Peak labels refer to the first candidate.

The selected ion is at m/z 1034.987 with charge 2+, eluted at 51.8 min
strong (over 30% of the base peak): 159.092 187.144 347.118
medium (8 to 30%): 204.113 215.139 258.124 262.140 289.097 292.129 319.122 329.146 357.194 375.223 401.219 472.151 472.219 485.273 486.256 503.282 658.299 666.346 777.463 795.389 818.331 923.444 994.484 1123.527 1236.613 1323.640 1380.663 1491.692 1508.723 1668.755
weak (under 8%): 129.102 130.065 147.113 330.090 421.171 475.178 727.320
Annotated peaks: [(147.113, "y1 +K"), (262.140, "y2 +D"), (375.223, "y3 +L"), (503.282, "y4 +Q"), (666.346, "y5 +Y"), (795.389, "y6 +E"), (923.444, "y7 +Q"), (994.484, "y8 +A"), (1123.527, "y9 +E"), (1236.613, "y10 +L"), (1323.640, "y11 +S"), (1380.663, "y12 +G"), (1508.723, "y13 +Q"), (1668.755, "y14 +C(+57.02)"), (215.139, "b2 +TI"), (401.219, "b3 +W"), (129.102, "y1-H2O"), (485.273, "y4-H2O"), (486.256, "y4-NH3"), (1491.692, "y13-NH3"), (187.144, "a2"), (289.097, "internal C(+57.02)Q"), (292.129, "internal YQ"), (319.122, "internal WC(+57.02)-CO"), (329.146, "internal EAQ"), (347.118, "internal WC(+57.02)"), (421.171, "internal QEY"), (475.178, "internal WC(+57.02)Q"), (159.092, "imm(W)")]
Matches:
- TIWC(+57.02)QGSLEAQEYQLDK 99%
Mods: carbamidomethylation on C4
Chemical formula: C90H137N23O31S
Calculated monoisotopic mass: 2067.9572 Da
Protein's organism: Homo sapiens
Precursor neutral mass: 2067.959 Da

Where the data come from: Species: Homo sapiens. Recorded for this sample: clinical group: histologically normal; time: adult; material: monocytes; extract: basic reversed-phase peptide fractionation; method: basic reversed-phase fractionation, LTQ Orbitrap Elite; fraction: 08. MS2 fragmentation method: HCD.